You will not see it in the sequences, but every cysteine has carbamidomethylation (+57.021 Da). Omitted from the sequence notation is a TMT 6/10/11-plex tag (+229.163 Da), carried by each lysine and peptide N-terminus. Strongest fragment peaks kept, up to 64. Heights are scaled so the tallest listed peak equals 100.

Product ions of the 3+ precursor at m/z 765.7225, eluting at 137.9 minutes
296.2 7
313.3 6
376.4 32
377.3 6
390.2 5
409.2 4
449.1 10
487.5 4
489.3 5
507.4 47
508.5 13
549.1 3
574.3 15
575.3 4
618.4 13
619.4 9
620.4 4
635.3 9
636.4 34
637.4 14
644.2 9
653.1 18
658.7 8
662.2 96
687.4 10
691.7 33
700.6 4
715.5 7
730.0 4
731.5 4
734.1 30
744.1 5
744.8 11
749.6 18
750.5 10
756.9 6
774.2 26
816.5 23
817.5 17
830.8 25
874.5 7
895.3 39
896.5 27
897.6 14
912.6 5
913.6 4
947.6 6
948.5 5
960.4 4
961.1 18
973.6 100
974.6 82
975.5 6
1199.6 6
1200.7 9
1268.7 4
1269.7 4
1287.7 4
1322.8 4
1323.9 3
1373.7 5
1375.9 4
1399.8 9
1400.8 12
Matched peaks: 376.4 y1 | 507.4 y2 | 636.4 y3 | 749.6 y4 | 896.5 y5 | 449.1 y5++ | 549.1 y7++ | 1322.8 y9 | 662.2 y9++ | 874.5 b6 | 973.6 b7 | 1199.6 b9 | 1399.8 b11 | 700.6 b11++ | 774.2 b12++ | 830.8 b13++ | 895.3 b14++ | 489.3 y2-H2O | 618.4 y3-H2O | 653.1 y9-H2O++ | 1268.7 b10-H2O | 691.7 b11-H2O++ | 644.2 b10++ or b4 | 377.3 y1 isotope | 508.5 y2 isotope | 637.4 y3 isotope | 750.5 y4 isotope | 897.6 y5 isotope | 1323.9 y9 isotope
Proposed peptides:
  EVEGDDVPESIM[+15.9949]LEMK (prob. 99%)
Mods: oxidation on M12; Error: +1.3 ppm; Bonds covered: 8 of 15; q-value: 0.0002; Protein: Heterogeneous nuclear ribonucleoprotein U-like protein 2 (HNRNPUL2, Q1KMD3); Organism: Homo sapiens; Precursor neutral mass: 2294.146 Da

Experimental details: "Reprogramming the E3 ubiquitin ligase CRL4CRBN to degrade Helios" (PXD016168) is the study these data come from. Source species: Homo sapiens. Sample details: run type: fraction series; strain: Jurkat; material: cells; health: T-cell acute lymphoblastic leukemia cell line; time: 4 hours; tmt channels: vehicle (DMSO) x3, ALV1 1 µM, ALV2 1 µM; fraction: 18. The protease here was trypsin. Spectra were acquired by CID fragmentation; the instrument was Orbitrap Fusion Lumos. Fragment m/z values are accurate only to about 0.5.